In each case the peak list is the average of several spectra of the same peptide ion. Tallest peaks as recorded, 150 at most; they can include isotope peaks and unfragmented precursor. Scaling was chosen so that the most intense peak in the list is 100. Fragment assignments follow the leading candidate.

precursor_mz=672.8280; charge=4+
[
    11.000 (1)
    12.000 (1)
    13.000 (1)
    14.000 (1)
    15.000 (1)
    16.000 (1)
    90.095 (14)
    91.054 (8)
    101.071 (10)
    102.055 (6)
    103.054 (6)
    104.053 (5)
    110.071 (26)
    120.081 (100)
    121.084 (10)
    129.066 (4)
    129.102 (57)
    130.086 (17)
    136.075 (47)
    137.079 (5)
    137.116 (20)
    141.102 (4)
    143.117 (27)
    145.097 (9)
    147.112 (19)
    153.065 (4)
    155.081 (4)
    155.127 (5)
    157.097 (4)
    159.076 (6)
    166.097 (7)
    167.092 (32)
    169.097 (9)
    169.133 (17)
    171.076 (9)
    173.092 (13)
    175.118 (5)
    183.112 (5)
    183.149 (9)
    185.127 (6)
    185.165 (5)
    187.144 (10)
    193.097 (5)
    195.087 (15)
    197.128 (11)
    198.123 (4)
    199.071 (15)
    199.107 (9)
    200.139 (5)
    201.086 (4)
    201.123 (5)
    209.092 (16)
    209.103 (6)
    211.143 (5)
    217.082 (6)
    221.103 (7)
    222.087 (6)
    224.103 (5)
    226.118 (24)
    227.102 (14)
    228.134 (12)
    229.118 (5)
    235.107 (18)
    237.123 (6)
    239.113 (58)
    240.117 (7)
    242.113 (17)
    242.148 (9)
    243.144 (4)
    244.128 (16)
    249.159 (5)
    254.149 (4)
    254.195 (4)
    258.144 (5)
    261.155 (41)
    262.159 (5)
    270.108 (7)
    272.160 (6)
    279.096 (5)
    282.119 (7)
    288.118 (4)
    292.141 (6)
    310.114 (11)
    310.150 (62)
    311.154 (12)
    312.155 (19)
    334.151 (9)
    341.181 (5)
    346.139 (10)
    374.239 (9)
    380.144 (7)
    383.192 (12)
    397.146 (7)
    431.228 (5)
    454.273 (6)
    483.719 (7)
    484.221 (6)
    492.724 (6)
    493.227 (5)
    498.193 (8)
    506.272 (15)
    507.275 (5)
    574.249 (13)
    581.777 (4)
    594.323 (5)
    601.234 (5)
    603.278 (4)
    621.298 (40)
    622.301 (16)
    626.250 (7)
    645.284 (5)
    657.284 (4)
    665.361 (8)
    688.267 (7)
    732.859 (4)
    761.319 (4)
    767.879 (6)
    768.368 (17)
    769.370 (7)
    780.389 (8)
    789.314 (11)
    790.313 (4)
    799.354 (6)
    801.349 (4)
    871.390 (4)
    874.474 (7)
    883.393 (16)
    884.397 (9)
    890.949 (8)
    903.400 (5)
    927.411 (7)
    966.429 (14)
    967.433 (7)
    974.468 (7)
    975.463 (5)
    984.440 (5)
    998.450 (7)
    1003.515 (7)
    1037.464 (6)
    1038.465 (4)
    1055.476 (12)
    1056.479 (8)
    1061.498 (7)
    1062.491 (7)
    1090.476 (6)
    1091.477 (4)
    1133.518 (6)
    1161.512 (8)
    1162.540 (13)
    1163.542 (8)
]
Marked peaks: {"147.112": "y1 +K", "261.155": "y2 +N", "374.239": "y3 +I", "594.323": "y5 +GY", "665.361": "y6 +A", "780.389": "y7 +D", "974.468": "y8 +H[Carbamidomethyl]", "1061.498": "y9 +S", "1162.540": "y10 +T", "581.777": "y10^2", "767.879": "y14^2", "239.113": "b2 +TH", "310.150": "b3 +A", "506.272": "b5 +PV", "621.298": "b6 +D", "768.368": "b7 +F", "883.393": "b8 +D", "984.440": "b9 +T", "492.724": "b9^2", "1055.476": "b10 +A", "129.102": "y1-H2O", "130.086": "y1-NH3", "243.144": "y2-H2O", "244.128": "y2-NH3", "221.103": "b2-H2O", "292.141": "b3-H2O", "966.429": "b9-H2O", "483.719": "b9-H2O^2", "1037.464": "b10-H2O", "101.071": "internal AG-CO", "129.066": "internal AG", "141.102": "internal AP-CO", "145.097": "internal TA-CO", "155.081": "internal TA-H2O", "159.076": "internal AS", "169.097": "internal AP", "169.133": "internal PV-CO", "173.092": "internal TA", "197.128": "internal PV", "199.071": "internal DT-H2O", "200.139": "internal IN-CO", "209.103": "internal HA", "217.082": "internal DT", "228.134": "internal IN", "242.148": "internal AVA", "254.149": "internal TAV-H2O", "258.144": "internal VAS", "270.108": "internal DTA-H2O", "272.160": "internal TAV", "282.119": "internal SH[Carbamidomethyl]", "288.118": "internal DTA", "310.114": "internal H[Carbamidomethyl]D", "312.155": "internal PVD", "383.192": "internal APVD", "397.146": "internal SH[Carbamidomethyl]D", "498.193": "internal TSH[Carbamidomethyl]D", "574.249": "internal PVDFD", "110.071": "imm(H)", "120.081": "imm(F)", "136.075": "imm(Y)", "121.084": "imm(F) iso1", "137.079": "imm(Y) iso1", "240.117": "b2 iso1", "262.159": "y2 iso1", "311.154": "b3 iso1", "484.221": "b9-H2O^2 iso1", "493.227": "b9^2 iso1", "507.275": "b5 iso1", "622.301": "b6 iso1", "769.370": "b7 iso1", "884.397": "b8 iso1", "967.433": "b9-H2O iso1", "975.463": "y8 iso1", "1038.465": "b10-H2O iso1", "1056.479": "b10 iso1", "1062.491": "y9 iso1", "1163.542": "y10 iso1"}
Leading candidate: THAPVDFDTAVASTITSH[Carbamidomethyl]DAGYINK [98%]
Protein: Formate acetyltransferase 1 (pflB, P09373) | Stretches of unproven order: T1-H2, P4-V5, A12-I15, G21-Y22

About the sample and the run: Taxon: Escherichia coli. Spectra were acquired by HCD fragmentation.